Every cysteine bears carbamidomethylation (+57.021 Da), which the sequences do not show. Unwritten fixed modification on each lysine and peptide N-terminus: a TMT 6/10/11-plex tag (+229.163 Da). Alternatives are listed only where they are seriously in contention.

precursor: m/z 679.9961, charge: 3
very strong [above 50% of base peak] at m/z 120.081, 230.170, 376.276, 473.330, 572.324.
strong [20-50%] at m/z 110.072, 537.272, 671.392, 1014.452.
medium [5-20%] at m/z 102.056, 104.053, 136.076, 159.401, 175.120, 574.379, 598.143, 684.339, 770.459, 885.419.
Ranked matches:
1. FCFSNEMSTMTPK: very strong, 99%
Mods: only the fixed ones
Formula: C83[13C]8H142N18[15N]2O26S3
Mass error: -5.4 ppm
Intensity explained: 63%
Protein match: Transmembrane emp24 domain-containing protein 2 isoform X1 (tmed2, A0A8M9Q5S5)
Position in protein: 92-104
Species: Danio rerio
Fragment ions: imm E at 102.056, imm M at 104.053, imm F at 120.081, cleaved tag at 230.170, y1 at 376.276, y2 at 473.330, b2 at 537.272, y3 at 574.379, b3 at 684.339, b5 at 885.419, b6 at 1014.452

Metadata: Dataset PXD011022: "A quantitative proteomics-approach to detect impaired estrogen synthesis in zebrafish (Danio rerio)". The origin of the sample is Danio rerio. Sample conditions: material: liver; time: 21 days exposure. Proteolysis: trypsin. Data were collected on Q Exactive.